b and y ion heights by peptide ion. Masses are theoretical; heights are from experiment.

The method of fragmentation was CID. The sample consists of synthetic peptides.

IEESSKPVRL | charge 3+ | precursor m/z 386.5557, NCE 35
132.102 2 y1
242.666 230 y4^2
243.134 230 b2
288.203 4 y2
306.713 8 y5^2
337.671 24 b6^2
350.229 9 y6^2
372.177 18 b3
393.745 45 y7^2
458.267 630 y8^2
459.209 258 b4
484.324 131 y4
513.783 142 b9^2
522.788 999 y9^2
546.241 8 b5
612.419 2 y5
674.336 7 b6
699.451 2 y6
786.483 1 y7

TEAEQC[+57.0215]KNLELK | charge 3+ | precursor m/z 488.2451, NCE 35
147.113 3 y1
195.123 1 y3^2
231.098 81 b2
251.665 2 y4^2
260.197 35 y2
302.135 6 b3
389.239 12 y3
424.184 3 b7^2
431.177 7 b4
452.750 11 y7^2
481.206 14 b8^2
502.324 23 y4
516.779 15 y8^2
537.748 15 b9^2
559.236 3 b5
581.300 49 y9^2
602.269 40 b10^2
616.819 999 y10^2
658.811 8 b11^2
681.340 95 y11^2
719.266 3 b6
744.461 1 y6
847.361 2 b7
904.492 1 y7
961.404 3 b8
1032.551 1 y8
1074.488 1 b9
1203.531 1 b10

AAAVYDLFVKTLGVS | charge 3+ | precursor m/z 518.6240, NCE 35
205.118 6 y2
214.119 36 b3
262.140 37 y3
302.687 6 y6^2
313.187 40 b4
352.221 117 y7^2
375.224 26 y4
425.755 235 y8^2
476.250 161 b5
476.271 161 y5
482.297 122 y9^2
590.324 40 b11^2
591.277 68 b6
604.366 202 y6
621.342 118 y11^2
646.866 91 b12^2
670.877 52 y12^2
675.377 452 b13^2
703.435 163 y7
704.361 242 b7
706.395 248 y13^2
724.911 999 b14^2
741.914 13 y14^2
850.503 59 y8
851.430 132 b8
950.498 48 b9
1078.593 2 b10
1078.614 2 y10
1179.641 4 b11
1349.746 23 b13

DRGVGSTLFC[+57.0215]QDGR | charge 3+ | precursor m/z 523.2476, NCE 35
165.082 6 b3^2
174.087 1 y3^2
175.119 38 y1
214.616 8 b4^2
232.140 86 y2
238.117 32 y4^2
243.127 60 b5^2
272.135 20 b2
318.132 230 y5^2
329.157 30 b3
337.167 26 b7^2
347.167 178 y3
391.666 999 y6^2
393.709 416 b8^2
428.225 39 b4
448.208 182 y7^2
467.243 528 b9^2
475.226 391 y4
485.247 239 b5
498.732 71 y8^2
542.248 24 y9^2
547.258 221 b10^2
570.759 46 y10^2
572.279 116 b6
611.288 180 b11^2
620.293 44 y11^2
635.257 851 y5
648.804 53 y12^2
668.801 190 b12^2
673.326 257 b7
697.312 38 b13^2
726.854 50 y13^2
782.325 760 y6
786.410 607 b8
895.409 34 y7
933.479 112 b9
996.457 3 y8
1083.489 1 y9
1093.510 14 b10
1140.510 1 y10

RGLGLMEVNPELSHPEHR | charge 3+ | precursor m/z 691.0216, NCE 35
214.130 21 b2
221.114 5 y3^2
249.163 44 b5^2
312.178 354 y2
327.214 40 b3
338.170 143 y5^2
379.205 51 b7^2
384.235 50 b4
428.739 64 b8^2
438.228 141 y7^2
441.220 73 y3
497.319 186 b5
534.287 117 b10^2
538.273 999 y4
551.275 697 y9^2
598.808 254 b11^2
608.297 155 y10^2
628.360 302 b6
655.350 403 b12^2
657.831 184 y11^2
675.332 529 y5
722.352 33 y12^2
757.403 352 b7
762.364 639 y6
767.396 297 b14^2
787.873 59 y13^2
844.415 55 y14^2
856.471 334 b8
872.925 404 y15^2
875.448 253 y7
880.443 735 b16^2
929.467 75 y16^2
948.973 487 b17^2
957.978 85 y17^2
970.514 739 b9
1004.491 55 y8
1067.567 42 b10
1101.544 280 y9
1196.609 124 b11
1215.587 72 y10
1309.693 112 b12
1314.655 7 y11
1396.725 131 b13
1533.784 13 b14

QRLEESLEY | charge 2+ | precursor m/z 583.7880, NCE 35
182.081 124 y1
285.167 24 b2
311.124 110 y2
328.672 10 b5^2
372.188 17 b6^2
398.251 19 b3
424.208 38 y3
428.730 97 b7^2
493.251 999 b8^2
511.240 50 y4
519.759 4 y8^2
527.294 64 b4
640.282 40 y5
656.336 101 b5
743.368 66 b6
769.325 8 y6
856.452 483 b7
882.409 18 y7
985.495 343 b8
1038.510 1 y8

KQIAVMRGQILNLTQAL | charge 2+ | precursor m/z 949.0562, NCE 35
331.198 26 y3
370.245 28 b3
432.245 21 y4
441.282 18 b4
506.790 7 b9^2
540.350 76 b5
545.329 25 y5
563.332 21 b10^2
619.874 63 b11^2
659.372 60 y6
671.391 117 b6
676.895 38 b12^2
728.919 37 y13^2
733.437 173 b13^2
764.437 11 y14^2
772.456 89 y7
783.961 201 b14^2
827.492 166 b7
847.990 661 b15^2
883.509 999 b16^2
885.009 254 y16^2
885.540 254 y8
1012.572 156 b9
1013.599 66 y9
1070.620 18 y10
1125.656 327 b10
1226.722 59 y11
1238.740 327 b11
1352.783 130 b12
1357.762 59 y12
1456.830 50 y13
1465.867 177 b13
1527.868 48 y14
1566.915 87 b14
1640.952 48 y15
1694.973 2 b15
1769.010 5 y16

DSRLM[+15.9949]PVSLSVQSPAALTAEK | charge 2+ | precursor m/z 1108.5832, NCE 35
347.193 70 y3
359.167 35 b3
448.240 247 y4
472.251 136 b4
508.275 27 y10^2
561.324 129 y5
619.287 208 b5
632.361 184 y6
665.345 109 b12^2
701.383 148 y14^2
703.398 137 y7
716.340 195 b6
757.388 11 b14^2
792.906 132 b15^2
799.443 135 y16^2
800.451 999 y8
815.408 305 b7
828.425 240 b16^2
872.961 14 y17^2
884.967 143 b17^2
887.483 303 y9
902.440 146 b8
935.491 117 b18^2
971.009 215 b19^2
1015.524 505 b9
1015.542 505 y10
1035.530 266 b20^2
1102.556 7 b10
1114.610 43 y11
1201.625 409 b11
1201.642 409 y12
1314.726 149 y13
1329.683 374 b12
1401.758 181 y14
1416.715 491 b13
1500.827 99 y15
1513.768 80 b14
1584.805 89 b15
1597.880 200 y16
1655.842 125 b16
1744.915 20 y17
1768.926 240 b17
1857.999 86 y18
1869.974 83 b18
1941.011 59 b19

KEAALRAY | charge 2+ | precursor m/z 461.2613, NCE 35
182.081 19 y1
253.118 17 y2
257.155 6 b5^2
258.145 51 b2
297.174 7 y5^2
329.182 35 b3
335.206 39 b6^2
370.724 45 b7^2
397.214 18 y7^2
400.219 27 b4
409.219 67 y3
513.303 27 b5
522.303 116 y4
593.341 162 y5
664.378 804 y6
669.404 14 b6
740.441 8 b7
793.420 999 y7